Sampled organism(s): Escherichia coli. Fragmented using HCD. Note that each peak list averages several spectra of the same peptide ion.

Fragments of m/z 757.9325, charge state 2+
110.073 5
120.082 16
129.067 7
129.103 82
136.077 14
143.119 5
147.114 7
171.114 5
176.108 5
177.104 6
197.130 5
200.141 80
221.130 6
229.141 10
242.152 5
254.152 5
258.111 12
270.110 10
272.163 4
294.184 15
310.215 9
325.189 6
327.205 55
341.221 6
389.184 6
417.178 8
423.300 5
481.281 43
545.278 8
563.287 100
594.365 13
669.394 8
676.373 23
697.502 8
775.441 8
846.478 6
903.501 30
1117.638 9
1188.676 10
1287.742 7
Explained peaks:
563.287 → y5
129.103 → a1
200.141 → a2
327.205 → b3
481.281 → b5-H2O
903.501 → y9
676.373 → y6
120.082 → Imm-F
294.184 → y2
594.365 → b6-H2O
270.110 → int(PGD)
1188.676 → y12
310.215 → int(VLP)
1117.638 → y11
545.278 → y5-H2O
775.441 → y7
669.394 → b7
417.178 → int(PGDF)
147.114 → y1
1287.742 → y13
129.067 → int(GA)
341.221 → int(IGAV)
846.478 → y8
143.119 → int(AV-CO)
254.152 → int(VAT-H2O)
242.152 → int(AVA)
171.114 → int(AV)
272.163 → int(VAT)
Candidate: [+57.0215]-VAVATIGAVLPGDFK
Probability correct: 0.99
Modifications: carbamidomethylation on the N-terminus
Molecular formula: C70H115N17O20
Calculated monoisotopic mass: 1513.8504 Da
Cleavages seen: 10 of 14
Species: Escherichia coli
Residues whose order the peaks leave open: V1-A2, T5-I6, P11-D13